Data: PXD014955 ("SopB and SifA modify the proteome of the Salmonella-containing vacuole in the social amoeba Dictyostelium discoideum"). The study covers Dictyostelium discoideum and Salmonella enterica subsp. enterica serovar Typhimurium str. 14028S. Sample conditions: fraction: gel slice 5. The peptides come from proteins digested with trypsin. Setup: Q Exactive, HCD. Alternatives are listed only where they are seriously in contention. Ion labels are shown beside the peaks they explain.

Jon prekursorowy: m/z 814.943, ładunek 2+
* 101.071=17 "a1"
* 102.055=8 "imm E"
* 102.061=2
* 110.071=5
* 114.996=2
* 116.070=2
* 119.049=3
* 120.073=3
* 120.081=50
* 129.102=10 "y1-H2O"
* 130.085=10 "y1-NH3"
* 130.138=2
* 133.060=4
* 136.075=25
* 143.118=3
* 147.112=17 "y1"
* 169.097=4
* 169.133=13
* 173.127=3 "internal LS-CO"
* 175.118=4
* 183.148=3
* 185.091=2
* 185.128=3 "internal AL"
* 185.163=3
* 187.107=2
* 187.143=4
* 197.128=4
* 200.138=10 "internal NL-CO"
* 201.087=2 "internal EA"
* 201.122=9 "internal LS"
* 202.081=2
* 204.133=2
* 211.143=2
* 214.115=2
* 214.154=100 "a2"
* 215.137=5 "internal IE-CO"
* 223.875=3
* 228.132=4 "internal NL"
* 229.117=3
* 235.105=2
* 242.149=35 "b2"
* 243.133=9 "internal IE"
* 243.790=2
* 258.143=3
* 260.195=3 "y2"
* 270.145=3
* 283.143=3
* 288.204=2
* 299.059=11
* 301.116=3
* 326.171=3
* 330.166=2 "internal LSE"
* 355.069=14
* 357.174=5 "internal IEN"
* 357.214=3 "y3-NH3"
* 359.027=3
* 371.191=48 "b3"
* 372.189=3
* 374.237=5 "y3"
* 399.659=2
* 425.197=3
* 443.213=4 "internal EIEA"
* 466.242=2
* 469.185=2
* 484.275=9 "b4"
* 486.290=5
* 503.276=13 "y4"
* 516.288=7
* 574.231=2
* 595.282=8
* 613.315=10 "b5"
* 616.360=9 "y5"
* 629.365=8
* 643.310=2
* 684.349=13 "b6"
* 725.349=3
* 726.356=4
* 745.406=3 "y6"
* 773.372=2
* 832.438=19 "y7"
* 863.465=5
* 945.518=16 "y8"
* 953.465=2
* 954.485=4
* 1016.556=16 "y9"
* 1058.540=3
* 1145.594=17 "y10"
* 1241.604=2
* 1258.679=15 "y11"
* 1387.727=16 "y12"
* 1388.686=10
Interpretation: [+57.0215]-AIEIEALSEIENLK
Probability: 75%
Other possibilities: anything else (25%)
Observed mass: 1627.871 Da